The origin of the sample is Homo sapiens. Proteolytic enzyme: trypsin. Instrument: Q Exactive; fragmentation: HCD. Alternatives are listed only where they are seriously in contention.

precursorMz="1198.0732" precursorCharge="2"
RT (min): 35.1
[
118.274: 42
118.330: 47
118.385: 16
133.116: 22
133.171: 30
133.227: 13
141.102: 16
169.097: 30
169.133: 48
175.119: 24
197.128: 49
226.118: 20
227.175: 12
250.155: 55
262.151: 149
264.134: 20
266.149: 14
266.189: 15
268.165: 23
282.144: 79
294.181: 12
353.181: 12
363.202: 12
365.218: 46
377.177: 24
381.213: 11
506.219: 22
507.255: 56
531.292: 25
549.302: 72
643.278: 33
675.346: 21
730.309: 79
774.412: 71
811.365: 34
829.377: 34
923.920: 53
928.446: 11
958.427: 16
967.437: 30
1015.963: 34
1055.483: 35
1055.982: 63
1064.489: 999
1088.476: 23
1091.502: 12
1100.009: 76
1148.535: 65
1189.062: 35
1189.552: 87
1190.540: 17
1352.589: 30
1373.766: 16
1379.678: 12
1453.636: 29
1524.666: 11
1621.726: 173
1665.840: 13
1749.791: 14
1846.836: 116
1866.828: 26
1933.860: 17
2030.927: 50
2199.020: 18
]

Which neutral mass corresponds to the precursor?
(m/z − 1.00728) × 2 = 2394.132 Da.

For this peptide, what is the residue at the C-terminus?
Arginine [R].

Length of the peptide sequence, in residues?
22 residues in total.

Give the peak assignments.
{"internal PA-CO": 141.102, "internal PA": 169.097, "a2": 169.133, "y1": 175.119, "b2": 197.128, "internal PQ": 226.118, "b3-H2O": 250.155, "y2": 262.151, "internal PPS-H2O": 264.134, "internal PAP": 266.149, "b3": 268.165, "internal PPS": 282.144, "internal APPS": 353.181, "internal PAPP": 363.202, "b4": 365.218, "y3": 377.177, "y4": 506.219, "internal PPSPQ": 507.255, "b6-H2O": 531.292, "b6": 549.302, "y5": 643.278, "y6": 730.309, "b8": 774.412, "y14^2": 811.365, "y7": 829.377, "y16^2": 923.920, "y8": 928.446, "y17-H2O^2": 958.427, "y17^2": 967.437, "y18^2": 1015.963, "y19-H2O^2": 1055.483, "y19-NH3^2": 1055.982, "y19^2": 1064.489, "y9": 1088.476, "y20-NH3^2": 1091.502, "y20^2": 1100.009, "y21^2": 1148.535, "prec-H2O^2": 1189.062, "prec-NH3^2": 1189.552, "y11": 1352.589, "y12": 1453.636, "y13": 1524.666, "y14": 1621.726, "b16": 1665.840, "y15": 1749.791, "y16": 1846.836, "y17": 1933.860, "y18": 2030.927, "y20": 2199.020}

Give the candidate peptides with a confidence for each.
VPAPPSPQPATYTC[+57.0215]VVSHEDSR, probability 99%

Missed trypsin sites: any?
There are none.